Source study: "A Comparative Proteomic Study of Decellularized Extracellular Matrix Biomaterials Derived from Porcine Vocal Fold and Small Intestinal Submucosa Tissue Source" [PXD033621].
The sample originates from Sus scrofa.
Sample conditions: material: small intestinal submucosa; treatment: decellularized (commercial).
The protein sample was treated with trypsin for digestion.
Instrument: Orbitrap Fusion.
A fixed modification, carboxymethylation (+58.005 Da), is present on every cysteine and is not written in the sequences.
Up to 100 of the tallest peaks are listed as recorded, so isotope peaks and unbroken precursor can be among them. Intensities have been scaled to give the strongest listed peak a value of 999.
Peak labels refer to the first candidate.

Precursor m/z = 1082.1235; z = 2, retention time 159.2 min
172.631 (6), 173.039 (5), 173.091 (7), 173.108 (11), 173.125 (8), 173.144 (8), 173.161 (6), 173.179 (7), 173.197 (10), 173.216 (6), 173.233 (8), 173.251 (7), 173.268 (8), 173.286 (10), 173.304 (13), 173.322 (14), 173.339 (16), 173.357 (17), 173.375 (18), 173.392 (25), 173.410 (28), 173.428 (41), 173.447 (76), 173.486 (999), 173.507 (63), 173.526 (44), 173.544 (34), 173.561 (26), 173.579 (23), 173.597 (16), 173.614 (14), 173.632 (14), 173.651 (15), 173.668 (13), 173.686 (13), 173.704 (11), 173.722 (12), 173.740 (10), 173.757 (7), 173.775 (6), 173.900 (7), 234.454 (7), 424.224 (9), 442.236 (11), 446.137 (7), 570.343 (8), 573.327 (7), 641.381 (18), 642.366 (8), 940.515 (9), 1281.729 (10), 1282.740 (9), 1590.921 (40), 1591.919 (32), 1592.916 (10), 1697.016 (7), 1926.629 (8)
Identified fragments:
570.343,y5
641.381,y6
940.515,y9
1281.729,y12
1590.921,y15
573.327,b6
442.236,b5-H2O
1282.740,y12+i
1591.919,y15+i
1592.916,y15+2i
Best candidate: AISTSLPVLDLIDAIAPNAIR
Estimated confidence: toss-up, 60%
Measured neutral mass: 2162.232 Da